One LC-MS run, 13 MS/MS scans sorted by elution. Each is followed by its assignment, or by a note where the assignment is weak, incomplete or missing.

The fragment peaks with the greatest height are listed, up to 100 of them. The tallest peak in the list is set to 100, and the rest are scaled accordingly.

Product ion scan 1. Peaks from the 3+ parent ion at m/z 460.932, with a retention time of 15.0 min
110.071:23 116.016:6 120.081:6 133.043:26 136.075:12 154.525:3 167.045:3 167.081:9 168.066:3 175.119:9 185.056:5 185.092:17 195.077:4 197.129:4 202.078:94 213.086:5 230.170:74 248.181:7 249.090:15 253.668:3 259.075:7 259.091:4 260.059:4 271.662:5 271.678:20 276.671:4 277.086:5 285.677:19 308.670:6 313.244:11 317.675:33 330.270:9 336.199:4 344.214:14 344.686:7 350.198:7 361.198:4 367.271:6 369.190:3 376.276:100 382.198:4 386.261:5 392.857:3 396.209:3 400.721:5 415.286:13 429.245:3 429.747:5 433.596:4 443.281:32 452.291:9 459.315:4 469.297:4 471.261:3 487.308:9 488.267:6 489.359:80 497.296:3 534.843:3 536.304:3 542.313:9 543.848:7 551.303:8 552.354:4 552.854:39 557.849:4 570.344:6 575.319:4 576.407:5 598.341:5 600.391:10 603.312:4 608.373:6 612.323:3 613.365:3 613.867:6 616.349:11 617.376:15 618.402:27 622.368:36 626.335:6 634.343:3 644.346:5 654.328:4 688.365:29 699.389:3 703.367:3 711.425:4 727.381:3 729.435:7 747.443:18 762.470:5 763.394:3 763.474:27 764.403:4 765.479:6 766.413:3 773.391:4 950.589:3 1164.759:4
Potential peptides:
1) M(ox)EK(tmt)EELK(tmt) (confidence 0.99)
Mods: oxidation on M1, a TMT 6/10/11-plex tag on K3 and a TMT 6/10/11-plex tag on K7
Protein: Class I SAM-dependent methyltransferase (EU348_08905, A0A411DLR3)
Neutral mass: 1379.774 Da
Stretches of unproven order: none
Assigned peaks: 376.276 is y1, 489.359 is y2, 230.170 is tag ion, 552.854 is y5 2+, 317.675 is b3 2+, 618.402 is y3, 747.443 is y4, 249.090 is a2, 617.376 is y6 2+, 616.349 is int EK(tmt)E, 600.391 is y3-H2O, 543.848 is y5-H2O 2+, 259.075 is b2-H2O, 729.435 is y4-H2O, 608.373 is y6-H2O 2+, 308.670 is b3-H2O 2+, 570.344 is b3-CH4SO, 213.086 is b2-CH4SO, 598.341 is int EK(tmt)E-H2O, 277.086 is b2, 382.198 is b4 2+, 634.343 is b3, 699.389 is b4-CH4SO

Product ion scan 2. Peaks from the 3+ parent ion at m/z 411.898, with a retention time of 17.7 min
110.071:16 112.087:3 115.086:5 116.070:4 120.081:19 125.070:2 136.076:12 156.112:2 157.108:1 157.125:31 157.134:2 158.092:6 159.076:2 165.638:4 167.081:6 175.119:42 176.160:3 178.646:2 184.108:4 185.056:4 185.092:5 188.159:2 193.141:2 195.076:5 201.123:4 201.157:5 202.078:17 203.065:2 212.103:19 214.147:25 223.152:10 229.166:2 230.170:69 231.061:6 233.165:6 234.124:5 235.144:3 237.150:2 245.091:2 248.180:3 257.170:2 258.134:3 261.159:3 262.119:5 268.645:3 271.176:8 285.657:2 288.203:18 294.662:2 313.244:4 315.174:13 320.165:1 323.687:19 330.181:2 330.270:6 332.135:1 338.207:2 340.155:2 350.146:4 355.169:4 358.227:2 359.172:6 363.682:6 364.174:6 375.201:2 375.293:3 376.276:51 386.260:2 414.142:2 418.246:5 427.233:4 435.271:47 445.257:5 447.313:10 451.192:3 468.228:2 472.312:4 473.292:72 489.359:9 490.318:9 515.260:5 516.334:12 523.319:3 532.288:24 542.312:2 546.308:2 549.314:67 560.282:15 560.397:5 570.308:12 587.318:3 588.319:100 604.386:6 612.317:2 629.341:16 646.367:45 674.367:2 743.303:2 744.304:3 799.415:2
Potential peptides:
1) K(tmt)DDPNFIR (confidence 0.70)
2) (tmt)-KDDPNFIR (confidence 0.20)
Too few site-determining ions to place the modification firmly.
Neutral mass: 1232.672 Da
Assigned peaks, taking the likeliest candidate: 588.319 is b3, 473.292 is b2, 230.170 is tag ion, 549.314 is y4, 435.271 is y3, 646.367 is y5, 175.119 is y1, 532.288 is y4-NH3, 120.081 is imm F, 212.103 is int PN, 323.687 is y5 2+, 288.203 is y2, 629.341 is y5-NH3, 315.174 is y5-NH3 2+, 570.308 is b3-H2O, 271.176 is y2-NH3, 359.172 is int PNF, 330.270 is a1, 158.092 is y1-NH3, 233.165 is int FI-CO, 231.061 is int DD, 262.119 is int NF, 234.124 is int NF-CO, 418.246 is y3-NH3, 184.108 is int PN-CO, 112.087 is imm R-NH3, 261.159 is int FI, 799.415 is b5, 375.201 is int NFI, 203.065 is int DD-CO, 294.662 is b3 2+, 285.657 is b3-H2O 2+, 237.150 is b2 2+, 157.108 is y1-H2O

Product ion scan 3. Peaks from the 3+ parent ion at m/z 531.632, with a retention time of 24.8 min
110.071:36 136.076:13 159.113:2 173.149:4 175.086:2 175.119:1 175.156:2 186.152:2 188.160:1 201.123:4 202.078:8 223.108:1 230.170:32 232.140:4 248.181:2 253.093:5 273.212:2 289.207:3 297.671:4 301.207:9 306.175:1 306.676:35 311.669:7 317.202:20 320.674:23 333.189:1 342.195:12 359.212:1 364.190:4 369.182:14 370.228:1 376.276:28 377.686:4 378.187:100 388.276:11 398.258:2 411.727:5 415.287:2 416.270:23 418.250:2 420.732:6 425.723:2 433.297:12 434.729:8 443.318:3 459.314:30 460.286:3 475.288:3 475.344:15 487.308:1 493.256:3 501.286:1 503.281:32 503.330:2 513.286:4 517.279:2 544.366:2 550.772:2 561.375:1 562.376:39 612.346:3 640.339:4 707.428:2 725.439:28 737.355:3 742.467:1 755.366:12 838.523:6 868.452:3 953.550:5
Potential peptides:
1) (tmt)-AW(ox)HDLYSVK(tmt) (confidence 0.70)
Neutral mass: 1591.874 Da
Assigned peaks: 378.187 is b4 2+, 562.376 is y3, 110.071 is imm H, 230.170 is tag ion, 503.281 is b2, 376.276 is y1, 725.439 is y4, 320.674 is b3 2+, 475.344 is y2, 369.182 is b4-H2O 2+, 136.076 is imm Y, 755.366 is b4, 301.207 is b1, 434.729 is b5 2+, 311.669 is b3-H2O 2+, 838.523 is y5, 253.093 is int HD, 953.550 is y6, 364.190 is int LYS, 640.339 is b3, 612.346 is a3, 475.288 is a2, 868.452 is b5, 737.355 is b4-H2O, 273.212 is a1, 707.428 is y4-H2O, 550.772 is b7-H2O 2+, 425.723 is b5-H2O 2+, 544.366 is y3-H2O

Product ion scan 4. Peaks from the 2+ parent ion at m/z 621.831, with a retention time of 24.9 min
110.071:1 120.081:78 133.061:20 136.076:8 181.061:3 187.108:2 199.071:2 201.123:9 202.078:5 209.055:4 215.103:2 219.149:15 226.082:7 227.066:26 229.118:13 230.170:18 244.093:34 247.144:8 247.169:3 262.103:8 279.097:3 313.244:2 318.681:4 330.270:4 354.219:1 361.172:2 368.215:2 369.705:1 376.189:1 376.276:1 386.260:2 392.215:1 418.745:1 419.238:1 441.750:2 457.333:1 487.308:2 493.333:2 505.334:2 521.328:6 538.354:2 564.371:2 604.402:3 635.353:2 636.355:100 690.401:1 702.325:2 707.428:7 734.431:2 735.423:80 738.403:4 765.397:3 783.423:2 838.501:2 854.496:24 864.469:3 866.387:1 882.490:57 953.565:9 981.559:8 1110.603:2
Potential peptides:
1) K(tmt)YDVFVEN (confidence 0.80)
Neutral mass: 1241.647 Da
Assigned peaks: 636.355 is b3, 735.423 is b4, 120.081 is imm F, 882.490 is b5, 244.093 is y2-H2O, 854.496 is a5, 133.061 is y1, 230.170 is tag ion, 219.149 is int VF-CO, 229.118 is int VE, 201.123 is int VE-CO, 953.565 is a6, 981.559 is b6, 247.144 is int VF, 136.076 is imm Y, 262.103 is y2, 707.428 is a4, 521.328 is b2, 330.270 is a1, 279.097 is int YD, 187.108 is int DV-CO, 493.333 is a2, 361.172 is y3, 368.215 is b4 2+, 215.103 is int DV, 441.750 is b5 2+, 1110.603 is b7, 376.189 is int FVE

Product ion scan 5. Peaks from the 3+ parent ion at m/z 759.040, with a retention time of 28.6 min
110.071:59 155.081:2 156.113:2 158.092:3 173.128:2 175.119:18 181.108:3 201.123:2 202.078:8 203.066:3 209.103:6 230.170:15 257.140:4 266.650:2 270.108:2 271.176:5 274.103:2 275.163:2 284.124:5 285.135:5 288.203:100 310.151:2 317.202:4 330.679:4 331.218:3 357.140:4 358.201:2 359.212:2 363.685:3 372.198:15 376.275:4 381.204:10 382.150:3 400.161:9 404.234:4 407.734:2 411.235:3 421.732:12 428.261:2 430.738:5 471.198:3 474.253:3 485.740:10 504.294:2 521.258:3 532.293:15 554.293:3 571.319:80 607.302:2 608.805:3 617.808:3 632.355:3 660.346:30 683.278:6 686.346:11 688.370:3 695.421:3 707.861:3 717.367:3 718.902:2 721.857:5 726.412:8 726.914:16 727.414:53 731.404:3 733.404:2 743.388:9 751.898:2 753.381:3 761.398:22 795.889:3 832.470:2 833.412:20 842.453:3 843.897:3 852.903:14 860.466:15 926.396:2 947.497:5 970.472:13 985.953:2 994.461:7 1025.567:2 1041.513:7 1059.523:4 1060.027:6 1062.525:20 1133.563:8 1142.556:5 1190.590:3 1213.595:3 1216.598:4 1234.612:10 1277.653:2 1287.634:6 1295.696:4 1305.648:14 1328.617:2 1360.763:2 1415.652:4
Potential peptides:
1) (tmt)-SSQQTVSDATAHFDPADLR (confidence 0.99)
Mods: a TMT 6/10/11-plex tag on the N-terminus
Neutral mass: 2274.098 Da
Stretches of unproven order: P15-D17
Assigned peaks: 288.203 is y2, 571.319 is y5, 110.071 is imm H, 660.346 is b4, 761.398 is b5, 833.412 is y7, 1062.525 is b8, 175.119 is y1, 230.170 is tag ion, 532.293 is b3, 860.466 is b6, 1305.648 is b11, 852.903 is b14 2+, 970.472 is y8, 686.346 is y6, 1234.612 is b10, 485.740 is y8 2+, 743.388 is b5-H2O, 400.161 is int HFD, 1133.563 is b9, 994.461 is b17 2+, 1041.513 is y9, 1287.634 is b11-H2O, 209.103 is int AH, 947.497 is b7, 285.135 is int HF, 721.857 is b12 2+, 1142.556 is y10, 271.176 is y2-NH3, 284.124 is int DPA, 317.202 is b1, 404.234 is b2, 1415.652 is y13, 257.140 is int HF-CO, 1216.598 is b10-H2O, 158.092 is y1-NH3, 181.108 is int AH-CO, 471.198 is int AHFD, 554.293 is y5-NH3, 632.355 is a4, 203.066 is int SD, 842.453 is b6-H2O, 843.897 is b14-H2O 2+, 1213.595 is y11, 521.258 is y9 2+, 832.470 is a6, 201.123 is int TV, 607.302 is y11 2+, 310.151 is int TAH, 173.128 is int TV-CO, 733.404 is a5, 1277.653 is a11, 1328.617 is y12, 504.294 is a3, 274.103 is int SDA, 985.953 is b17-NH3 2+

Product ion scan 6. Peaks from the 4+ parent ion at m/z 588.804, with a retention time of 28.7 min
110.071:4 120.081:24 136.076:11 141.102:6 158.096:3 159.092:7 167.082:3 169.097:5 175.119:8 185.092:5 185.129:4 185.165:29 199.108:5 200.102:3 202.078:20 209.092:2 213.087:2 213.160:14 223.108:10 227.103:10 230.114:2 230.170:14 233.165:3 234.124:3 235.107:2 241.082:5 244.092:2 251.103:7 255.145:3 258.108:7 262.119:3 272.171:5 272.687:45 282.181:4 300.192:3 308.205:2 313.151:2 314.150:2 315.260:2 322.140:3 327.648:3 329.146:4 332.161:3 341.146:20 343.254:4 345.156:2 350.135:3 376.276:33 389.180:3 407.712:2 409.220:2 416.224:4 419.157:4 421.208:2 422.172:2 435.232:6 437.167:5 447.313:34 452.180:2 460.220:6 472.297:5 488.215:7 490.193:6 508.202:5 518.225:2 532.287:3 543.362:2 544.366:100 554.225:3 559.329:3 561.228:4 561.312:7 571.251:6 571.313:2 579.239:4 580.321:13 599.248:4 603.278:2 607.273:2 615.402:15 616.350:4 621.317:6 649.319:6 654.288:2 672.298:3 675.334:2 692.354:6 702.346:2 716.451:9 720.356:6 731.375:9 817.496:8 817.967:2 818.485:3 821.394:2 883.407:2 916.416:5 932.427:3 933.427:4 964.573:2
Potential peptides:
1) IVSYADAAQEPENFTTAPAK(tmt) (confidence 0.99)
Mods: a TMT 6/10/11-plex tag on K20
Neutral mass: 2351.187 Da
Stretches of unproven order: I1-V2, Y4-D6, A8-N13
Assigned peaks: 544.366 is y3, 272.687 is y3 2+, 447.313 is y2, 376.276 is y1, 185.165 is a2, 120.081 is imm F, 341.146 is int PEN, 615.402 is y4, 213.160 is b2, 230.170 is tag ion, 136.076 is imm Y, 227.103 is int EP, 223.108 is int SY-CO, 716.451 is y5, 817.496 is y6, 251.103 is int SY, 258.108 is int QE, 488.215 is int PENF, 141.102 is int AP-CO, 649.319 is b6, 720.356 is b7, 437.167 is int SYAD, 199.108 is int EP-CO, 169.097 is int AP, 282.181 is b3-H2O, 329.146 is int AQE, 200.102 is int AQ, 300.192 is b3, 262.119 is int NF, 234.124 is int NF-CO, 350.135 is int YAD, 322.140 is int SYA, 244.092 is int EN, 230.114 is int QE-CO, 421.208 is int VSYA, 235.107 is int YA, 308.205 is y4 2+, 209.092 is int EP-H2O, 702.346 is b7-H2O, 964.573 is y7

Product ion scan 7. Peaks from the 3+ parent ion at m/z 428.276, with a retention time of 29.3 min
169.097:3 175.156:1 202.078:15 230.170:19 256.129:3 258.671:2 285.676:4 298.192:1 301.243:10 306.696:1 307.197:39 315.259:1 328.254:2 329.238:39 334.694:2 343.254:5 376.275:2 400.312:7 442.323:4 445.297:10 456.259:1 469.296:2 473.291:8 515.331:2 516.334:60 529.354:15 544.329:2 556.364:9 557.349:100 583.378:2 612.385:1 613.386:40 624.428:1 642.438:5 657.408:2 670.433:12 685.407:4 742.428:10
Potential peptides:
1) (tmt)-VVEIPAS(-h2o)K(tmt) (confidence 0.90)
Mods: a TMT 6/10/11-plex tag on the N-terminus, dehydration on S7 and a TMT 6/10/11-plex tag on K8
Neutral mass: 1281.806 Da
Stretches of unproven order: V2-E3
Assigned peaks: 557.349 is b3, 516.334 is y3, 613.386 is y4, 307.197 is y4 2+, 329.238 is b1, 230.170 is tag ion, 529.354 is a3, 670.433 is b4, 301.243 is a1, 445.297 is y2, 400.312 is a2, 642.438 is a4, 169.097 is int PA, 376.275 is y1, 258.671 is y3 2+, 298.192 is y4-H2O 2+

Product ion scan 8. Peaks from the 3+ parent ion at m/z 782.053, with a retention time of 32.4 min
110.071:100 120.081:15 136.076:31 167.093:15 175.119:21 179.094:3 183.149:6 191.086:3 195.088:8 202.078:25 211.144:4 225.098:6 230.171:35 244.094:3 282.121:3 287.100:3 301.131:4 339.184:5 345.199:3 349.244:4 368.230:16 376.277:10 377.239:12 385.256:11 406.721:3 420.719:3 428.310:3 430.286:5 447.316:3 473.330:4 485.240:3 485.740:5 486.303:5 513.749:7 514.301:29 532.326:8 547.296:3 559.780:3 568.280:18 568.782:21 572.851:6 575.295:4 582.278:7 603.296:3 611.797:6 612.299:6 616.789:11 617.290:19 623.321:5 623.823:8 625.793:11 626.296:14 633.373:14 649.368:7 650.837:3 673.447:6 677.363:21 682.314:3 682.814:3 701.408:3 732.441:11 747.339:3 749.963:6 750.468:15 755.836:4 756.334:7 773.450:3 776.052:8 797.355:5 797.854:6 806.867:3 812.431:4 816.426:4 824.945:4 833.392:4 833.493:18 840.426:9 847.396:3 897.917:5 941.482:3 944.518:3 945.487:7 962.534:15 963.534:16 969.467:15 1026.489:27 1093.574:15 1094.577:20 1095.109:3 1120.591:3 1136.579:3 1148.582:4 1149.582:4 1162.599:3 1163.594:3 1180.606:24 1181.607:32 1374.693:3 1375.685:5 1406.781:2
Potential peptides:
1) (tmt)-FHYYEGHSMETVTFPIR at M+1 (confidence 0.99)
Mods: a TMT 6/10/11-plex tag on the N-terminus
Neutral mass: 2343.137 Da (M+1 peak)
Stretches of unproven order: P15-I16
Assigned peaks: 110.071 is imm H, 230.171 is tag ion, 1181.607 is y10 isotope, 136.076 is imm Y, 514.301 is b2, 1026.489 is b6, 1180.606 is y10, 175.119 is y1, 677.363 is b3, 1094.577 is y9 isotope, 617.290 is b8-H2O 2+ isotope, 833.493 is y7, 963.534 is y8 isotope, 368.230 is y3-NH3, 969.467 is b5, 120.081 is imm F, 1093.574 is y9, 962.534 is y8, 167.093 is int GH-CO, 626.296 is b8 2+ isotope, 633.373 is y5, 377.239 is b1, 625.793 is b8 2+, 616.789 is b8-H2O 2+, 385.256 is y3, 732.441 is y6, 840.426 is b4, 776.052 is p-NH3 3+, 195.088 is int GH, 532.326 is y4, 582.278 is b7 2+, 649.368 is a3, 756.334 is b10 2+ isotope, 513.749 is b6 2+, 183.149 is int PI-CO, 797.854 is b11-H2O 2+ isotope, 225.098 is int HS, 486.303 is a2, 339.184 is b3 2+, 485.740 is b5 2+ isotope, 797.355 is b11-H2O 2+, 1375.685 is y12 isotope, 349.244 is a1, 211.144 is int PI, 812.431 is a4, 755.836 is b10 2+, 301.131 is int HY, 547.296 is y9 2+, 682.814 is b9-H2O 2+ isotope, 1162.599 is y10-H2O, 1163.594 is y10-H2O isotope, 282.121 is int GHS, 420.719 is b4 2+, 485.240 is b5 2+, 944.518 is y8-H2O, 682.314 is b9-H2O 2+, 1374.693 is y12

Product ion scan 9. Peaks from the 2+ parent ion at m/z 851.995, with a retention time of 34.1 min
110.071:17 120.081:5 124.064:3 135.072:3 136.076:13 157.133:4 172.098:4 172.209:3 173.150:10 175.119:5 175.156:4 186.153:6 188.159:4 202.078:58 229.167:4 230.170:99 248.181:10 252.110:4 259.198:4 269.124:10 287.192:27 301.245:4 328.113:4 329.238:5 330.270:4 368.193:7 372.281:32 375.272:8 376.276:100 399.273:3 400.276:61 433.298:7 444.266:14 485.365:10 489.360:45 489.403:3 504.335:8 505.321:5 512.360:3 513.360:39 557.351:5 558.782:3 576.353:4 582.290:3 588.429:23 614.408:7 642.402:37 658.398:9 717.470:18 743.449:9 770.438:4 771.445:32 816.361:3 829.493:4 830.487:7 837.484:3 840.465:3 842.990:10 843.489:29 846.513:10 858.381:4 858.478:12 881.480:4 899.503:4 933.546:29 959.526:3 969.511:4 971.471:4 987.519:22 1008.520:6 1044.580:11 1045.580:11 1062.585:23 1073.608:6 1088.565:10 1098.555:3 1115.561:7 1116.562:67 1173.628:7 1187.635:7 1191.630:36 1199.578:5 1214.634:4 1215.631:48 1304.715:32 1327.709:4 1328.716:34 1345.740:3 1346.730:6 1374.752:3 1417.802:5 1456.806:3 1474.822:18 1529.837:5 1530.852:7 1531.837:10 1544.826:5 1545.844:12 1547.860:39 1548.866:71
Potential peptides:
1) (tmt)-VDITPEEIAEK(tmt) at M+1 (confidence 0.25)
Neutral mass: 1701.975 Da (M+1 peak)
Assigned peaks: 376.276 is y1, 230.170 is tag ion, 444.266 is b2, 1045.580 is y7 isotope, 1044.580 is y7, 658.398 is b4, 505.321 is y2, 557.351 is b3, 329.238 is b1, 301.245 is a1, 576.353 is y3

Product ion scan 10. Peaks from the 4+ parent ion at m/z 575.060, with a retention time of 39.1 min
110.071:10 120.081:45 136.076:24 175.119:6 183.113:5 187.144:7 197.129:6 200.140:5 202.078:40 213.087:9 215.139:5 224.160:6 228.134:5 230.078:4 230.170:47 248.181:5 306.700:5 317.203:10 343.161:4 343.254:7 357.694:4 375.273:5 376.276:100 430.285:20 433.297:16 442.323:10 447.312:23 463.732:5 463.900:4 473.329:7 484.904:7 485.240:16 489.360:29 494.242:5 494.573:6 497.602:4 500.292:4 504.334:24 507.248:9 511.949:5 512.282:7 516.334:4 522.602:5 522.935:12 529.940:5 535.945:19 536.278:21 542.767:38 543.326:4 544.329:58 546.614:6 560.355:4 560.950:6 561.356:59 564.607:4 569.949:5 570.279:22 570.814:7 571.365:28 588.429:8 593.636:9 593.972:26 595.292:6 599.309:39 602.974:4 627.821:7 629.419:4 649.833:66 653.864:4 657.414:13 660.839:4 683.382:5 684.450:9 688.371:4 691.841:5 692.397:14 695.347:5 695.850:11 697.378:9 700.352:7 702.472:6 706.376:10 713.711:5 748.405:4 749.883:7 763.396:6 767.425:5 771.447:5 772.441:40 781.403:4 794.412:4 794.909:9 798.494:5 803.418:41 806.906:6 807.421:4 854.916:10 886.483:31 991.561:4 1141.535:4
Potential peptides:
1) (tmt)-SLNLDNLTIASPDMGGAK(tmt) with a sodium ion in place of a proton (+21.982 Da) (unlocalised) (confidence 0.90)
Neutral mass: 2296.211 Da
Assigned peaks: 376.276 is y1, 649.833 is y11 2+, 561.356 is y4, 544.329 is b3, 230.170 is tag ion, 772.441 is b5, 599.309 is y10 2+, 542.767 is y9 2+, 886.483 is b6, 504.334 is y3, 447.312 is y2, 430.285 is b2, 692.397 is y5, 657.414 is b4, 706.376 is y12 2+, 317.203 is b1, 507.248 is y8 2+, 187.144 is int LT-CO, 763.396 is y13 2+, 197.129 is int LT-H2O, 224.160 is y2 2+, 215.139 is int LT, 463.732 is y7 2+, 200.140 is int LN-CO, 228.134 is int LN, 230.078 is int DN, 629.419 is a4, 516.334 is a3, 343.161 is int NLD

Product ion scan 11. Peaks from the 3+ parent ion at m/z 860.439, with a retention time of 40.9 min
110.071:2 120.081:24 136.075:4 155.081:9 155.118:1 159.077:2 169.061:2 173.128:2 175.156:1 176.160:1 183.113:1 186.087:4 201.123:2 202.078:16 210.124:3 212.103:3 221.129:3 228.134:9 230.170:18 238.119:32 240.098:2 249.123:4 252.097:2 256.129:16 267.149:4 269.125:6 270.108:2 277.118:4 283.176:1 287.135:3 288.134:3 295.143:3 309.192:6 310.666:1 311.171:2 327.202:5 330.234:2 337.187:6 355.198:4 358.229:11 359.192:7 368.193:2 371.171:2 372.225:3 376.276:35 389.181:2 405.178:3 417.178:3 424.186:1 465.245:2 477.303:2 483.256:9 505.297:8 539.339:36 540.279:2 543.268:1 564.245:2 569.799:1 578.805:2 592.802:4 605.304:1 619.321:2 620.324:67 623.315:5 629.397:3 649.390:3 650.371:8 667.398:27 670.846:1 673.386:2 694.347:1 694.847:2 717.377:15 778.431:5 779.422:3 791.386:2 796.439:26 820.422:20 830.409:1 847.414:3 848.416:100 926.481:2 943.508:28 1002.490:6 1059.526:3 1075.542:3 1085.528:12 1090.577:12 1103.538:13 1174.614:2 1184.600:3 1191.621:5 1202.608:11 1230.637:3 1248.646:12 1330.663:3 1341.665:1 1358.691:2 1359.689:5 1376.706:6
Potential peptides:
1) (tmt)-QFDPMPGTVQGTFFEQYK(tmt) at M+1 (confidence 0.99)
Mods: a TMT 6/10/11-plex tag on the N-terminus and a TMT 6/10/11-plex tag on K18
Protein: TolC family protein (EU348_18935, A0A411DS24)
Neutral mass: 2578.295 Da (M+1 peak)
Stretches of unproven order: P6-G7
Assigned peaks: 848.416 is b5, 620.324 is b3, 539.339 is y2, 376.276 is y1, 238.119 is int PGT-H2O, 943.508 is y5, 667.398 is y3, 796.439 is y4, 120.081 is imm F, 820.422 is a5, 230.170 is tag ion, 256.129 is int PGT, 717.377 is b4, 1103.538 is b8, 1248.646 is y8, 1085.528 is b8-H2O, 1090.577 is y6, 358.229 is b1, 1202.608 is b9, 483.256 is int PGTVQ, 228.134 is int VQ, 155.081 is int PG, 505.297 is b2, 650.371 is y3-NH3, 269.125 is int QGT-H2O, 1002.490 is b7, 1376.706 is y9, 1359.689 is y9-NH3, 1191.621 is y7, 778.431 is y4-H2O, 267.149 is int FF-CO, 355.198 is int PGTV, 249.123 is int TF, 186.087 is int QG, 277.118 is int FE, 136.075 is imm Y, 1330.663 is b10, 1230.637 is y8-H2O, 221.129 is int TF-CO, 1075.542 is a8, 649.390 is y3-H2O, 295.143 is int FF, 1184.600 is b9-H2O, 405.178 is int FEQ, 287.135 is int QGT, 173.128 is int TV-CO, 159.077 is int GT, 330.234 is a1, 201.123 is int TV, 540.279 is int PGTVQG, 1358.691 is y9-H2O, 477.303 is a2, 926.481 is y5-NH3, 1174.614 is a9, 424.186 is int FFE, 183.113 is int TV-H2O, 830.409 is b5-H2O

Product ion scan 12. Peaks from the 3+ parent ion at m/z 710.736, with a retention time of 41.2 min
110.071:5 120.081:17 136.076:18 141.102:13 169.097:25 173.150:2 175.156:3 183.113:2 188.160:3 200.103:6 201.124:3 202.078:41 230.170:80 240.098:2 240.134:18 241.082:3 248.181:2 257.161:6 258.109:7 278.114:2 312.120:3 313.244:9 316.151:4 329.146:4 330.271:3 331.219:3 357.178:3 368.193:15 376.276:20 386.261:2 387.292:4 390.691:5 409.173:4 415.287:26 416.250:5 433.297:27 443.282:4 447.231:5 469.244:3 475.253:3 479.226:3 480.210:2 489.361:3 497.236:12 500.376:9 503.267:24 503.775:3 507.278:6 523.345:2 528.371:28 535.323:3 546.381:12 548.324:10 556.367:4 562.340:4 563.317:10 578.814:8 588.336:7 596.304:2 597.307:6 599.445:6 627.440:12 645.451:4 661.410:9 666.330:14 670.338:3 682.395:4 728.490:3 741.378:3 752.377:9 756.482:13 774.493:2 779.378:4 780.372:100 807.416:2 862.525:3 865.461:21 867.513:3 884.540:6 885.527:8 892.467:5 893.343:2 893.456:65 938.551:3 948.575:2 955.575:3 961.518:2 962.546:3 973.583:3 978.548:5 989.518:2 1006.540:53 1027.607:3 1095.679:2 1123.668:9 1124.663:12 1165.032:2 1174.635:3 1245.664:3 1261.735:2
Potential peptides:
1) (tmt)-TGDYNILPAAQ(-nh3)EVLGK(tmt) (confidence 0.90)
Mods: a TMT 6/10/11-plex tag on the N-terminus, ammonia loss on Q11 and a TMT 6/10/11-plex tag on K16
Protein: OmpA-like domain-containing protein (EU348_01860, A0A411DI26)
Neutral mass: 2129.186 Da
Stretches of unproven order: G2-D3
Assigned peaks: 780.372 is b5, 230.170 is tag ion, 893.456 is b6, 1006.540 is b7, 528.371 is y3-H2O, 433.297 is y2, 415.287 is y2-H2O, 503.267 is b3, 865.461 is a6, 376.276 is y1, 240.134 is int PAA, 136.076 is imm Y, 666.330 is b4, 756.482 is y5-H2O, 546.381 is y3, 627.440 is y4-H2O, 752.377 is a5, 885.527 is y6, 978.548 is a7, 645.451 is y4, 867.513 is y6-H2O, 1174.635 is b9, 938.551 is y7-H2O, 331.219 is b1, 312.120 is int AQ(-nh3)E, 1027.607 is y8, 1245.664 is b10, 989.518 is b7-NH3, 480.210 is int PAAQ(-nh3)E, 774.493 is y5

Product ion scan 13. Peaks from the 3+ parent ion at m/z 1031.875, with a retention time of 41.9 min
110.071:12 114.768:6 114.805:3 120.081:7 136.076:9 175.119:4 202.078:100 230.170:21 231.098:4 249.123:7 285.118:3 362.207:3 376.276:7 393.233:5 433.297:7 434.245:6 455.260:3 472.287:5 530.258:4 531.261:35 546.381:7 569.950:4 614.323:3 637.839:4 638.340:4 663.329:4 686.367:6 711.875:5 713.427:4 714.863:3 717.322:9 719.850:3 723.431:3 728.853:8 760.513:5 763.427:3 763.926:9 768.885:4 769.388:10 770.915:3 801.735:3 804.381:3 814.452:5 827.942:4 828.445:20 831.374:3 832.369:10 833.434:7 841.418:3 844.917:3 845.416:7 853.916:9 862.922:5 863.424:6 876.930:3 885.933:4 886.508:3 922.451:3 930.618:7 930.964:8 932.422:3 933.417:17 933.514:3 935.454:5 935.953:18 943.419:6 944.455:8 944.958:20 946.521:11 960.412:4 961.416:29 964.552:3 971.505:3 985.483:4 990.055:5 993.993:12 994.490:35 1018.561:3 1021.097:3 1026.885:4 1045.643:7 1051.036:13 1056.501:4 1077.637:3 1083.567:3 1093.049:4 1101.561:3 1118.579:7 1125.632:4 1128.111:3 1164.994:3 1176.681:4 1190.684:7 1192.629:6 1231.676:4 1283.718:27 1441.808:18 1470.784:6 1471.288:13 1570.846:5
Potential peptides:
1) (tmt)-NNLDFIHN(deam)GSNINSFMN(deam)GITIIGK(tmt) (confidence 0.75)
2) (tmt)-NNLDFIHNGSN(deam)INSFMN(deam)GITIIGK(tmt) (confidence 0.10)
Too few site-determining ions to place the modification firmly.
Neutral mass: 3092.603 Da
Assigned peaks, taking the likeliest candidate: 230.170 is tag ion, 110.071 is imm H, 946.521 is b6, 728.853 is b11 2+, 833.434 is b5, 120.081 is imm F, 376.276 is y1, 930.618 is y7, 433.297 is y2, 546.381 is y3, 1045.643 is y8, 686.367 is b4, 760.513 is y5, 1176.681 is y9, 885.933 is b14 2+, 876.930 is b14-H2O 2+, 719.850 is b11-H2O 2+

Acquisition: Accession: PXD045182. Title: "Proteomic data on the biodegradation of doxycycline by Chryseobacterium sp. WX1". The sample derives from Chryseobacterium sp. P567. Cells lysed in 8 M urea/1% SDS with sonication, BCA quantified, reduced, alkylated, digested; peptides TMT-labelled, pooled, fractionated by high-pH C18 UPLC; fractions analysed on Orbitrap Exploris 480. Recorded for this sample: strain: WX1; material: cells; time: 24 h; medium: doxycycline degradation medium. The digestion used trypsin. Mass spectrometer: Orbitrap Exploris 480. Fragmentation method: HCD.